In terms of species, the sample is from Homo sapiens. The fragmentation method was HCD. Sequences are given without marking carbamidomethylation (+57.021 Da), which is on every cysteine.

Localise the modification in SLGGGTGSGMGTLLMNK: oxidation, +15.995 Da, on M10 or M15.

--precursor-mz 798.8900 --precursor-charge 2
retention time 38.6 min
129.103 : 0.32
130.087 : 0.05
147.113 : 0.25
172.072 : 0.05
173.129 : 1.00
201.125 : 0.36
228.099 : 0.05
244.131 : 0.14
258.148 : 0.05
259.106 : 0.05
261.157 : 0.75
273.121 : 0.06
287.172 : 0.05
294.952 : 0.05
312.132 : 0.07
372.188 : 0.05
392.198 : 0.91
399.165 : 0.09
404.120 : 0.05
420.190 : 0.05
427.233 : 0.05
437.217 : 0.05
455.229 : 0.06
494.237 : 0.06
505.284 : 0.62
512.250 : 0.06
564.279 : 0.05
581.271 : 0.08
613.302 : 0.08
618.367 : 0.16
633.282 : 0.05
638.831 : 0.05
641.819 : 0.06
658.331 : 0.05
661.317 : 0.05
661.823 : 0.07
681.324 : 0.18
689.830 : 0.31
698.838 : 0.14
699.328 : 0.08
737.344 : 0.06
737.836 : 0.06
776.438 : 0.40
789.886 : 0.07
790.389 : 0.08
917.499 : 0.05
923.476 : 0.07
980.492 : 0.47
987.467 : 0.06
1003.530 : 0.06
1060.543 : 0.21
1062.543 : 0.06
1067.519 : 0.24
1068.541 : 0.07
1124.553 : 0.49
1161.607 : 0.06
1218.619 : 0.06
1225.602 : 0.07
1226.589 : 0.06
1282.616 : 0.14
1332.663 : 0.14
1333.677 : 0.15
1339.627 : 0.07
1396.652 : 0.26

The signal assigned to y3 at 392.198, y4 at 505.284 and y7 at 776.438 is compatible with M10 and not with M15. The answer is M10, corresponding to SLGGGTGSGM[+15.9949]GTLLMNK.

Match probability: 99%
Matched peaks: 147.113: y1 | 261.157: y2 | 392.198: y3 | 505.284: y4 | 618.367: y5 | 776.438: y7 | 923.476: y8 | 980.492: y9 | 1067.519: y10 | 1124.553: y11 | 1225.602: y12 | 613.302: y12^2 | 1282.616: y13 | 641.819: y13^2 | 1339.627: y14 | 1396.652: y15 | 698.838: y15^2 | 201.125: b2 | 258.148: b3 | 372.188: b5 | 129.103: y1-18 | 130.087: y1-17 | 244.131: y2-17 | 1003.530: y10-64 | 1060.543: y11-64 | 1218.619: y13-64 | 661.317: y14-18^2 | 1332.663: y15-64 | 689.830: y15-18^2 | 455.229: b6-18 | 512.250: b7-18 | 173.129: a2 | 789.886: precursor-18^2 | 790.389: precursor-17^2 | 172.072: int GGG | 273.121: int GGGT | 661.823: y14-18^2 isotope | 1333.677: y15-64 isotope